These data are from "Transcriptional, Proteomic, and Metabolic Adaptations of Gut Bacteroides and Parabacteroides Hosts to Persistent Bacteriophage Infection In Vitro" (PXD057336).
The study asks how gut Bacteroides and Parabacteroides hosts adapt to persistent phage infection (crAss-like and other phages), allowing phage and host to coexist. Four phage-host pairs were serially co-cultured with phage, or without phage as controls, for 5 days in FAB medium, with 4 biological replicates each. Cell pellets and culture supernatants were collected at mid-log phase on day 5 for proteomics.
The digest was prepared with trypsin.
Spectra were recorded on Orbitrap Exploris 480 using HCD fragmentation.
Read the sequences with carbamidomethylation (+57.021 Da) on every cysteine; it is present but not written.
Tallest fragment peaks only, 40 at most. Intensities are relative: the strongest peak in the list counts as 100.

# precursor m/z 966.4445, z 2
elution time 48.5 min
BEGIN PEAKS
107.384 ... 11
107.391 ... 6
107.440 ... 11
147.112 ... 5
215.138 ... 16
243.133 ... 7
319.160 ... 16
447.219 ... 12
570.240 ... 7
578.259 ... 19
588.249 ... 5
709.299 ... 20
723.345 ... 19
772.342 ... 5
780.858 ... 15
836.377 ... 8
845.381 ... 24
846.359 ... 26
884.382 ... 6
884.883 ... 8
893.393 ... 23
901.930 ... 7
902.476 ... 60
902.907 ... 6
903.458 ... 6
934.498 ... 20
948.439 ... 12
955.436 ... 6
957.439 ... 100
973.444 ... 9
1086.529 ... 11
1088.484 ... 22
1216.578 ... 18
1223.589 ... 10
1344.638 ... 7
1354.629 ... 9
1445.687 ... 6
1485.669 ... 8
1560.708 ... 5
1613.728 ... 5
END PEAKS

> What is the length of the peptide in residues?
Its length is 16 residues.

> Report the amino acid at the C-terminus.
K, that is, lysine.

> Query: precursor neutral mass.
Take the m/z, subtract 1.00728, multiply what remains by 2, and you get 1930.874 Da.

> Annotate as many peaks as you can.
y(1) 147.112; y(3) 319.160; y(4) 447.219; y(5) 578.259; y(6) 709.299; y(7) 846.359; y(9) 1088.484; y(10) 1216.578; y(11) 1344.638; y(12) 1445.687; y(12)++ 723.345; y(13) 1560.708; y(13)++ 780.858; y(14)++ 845.381; y(15)++ 901.930; b(2) 243.133; b(5) 588.249; b(8) 973.444; b(9) 1086.529; b(10) 1223.589; b(11) 1354.629; b(12) 1485.669; b(13) 1613.728; b(15)++ 893.393; y(13)-NH3++ 772.342; y(14)-H2O++ 836.377; b(5)-H2O 570.240; b(8)-H2O 955.436; b(15)-H2O++ 884.382; b(15)-NH3++ 884.883; a(2) 215.138; prec-H2O++ 957.439

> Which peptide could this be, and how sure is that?
EIEDTQKELHMMQGDK
Assignment confidence: 99%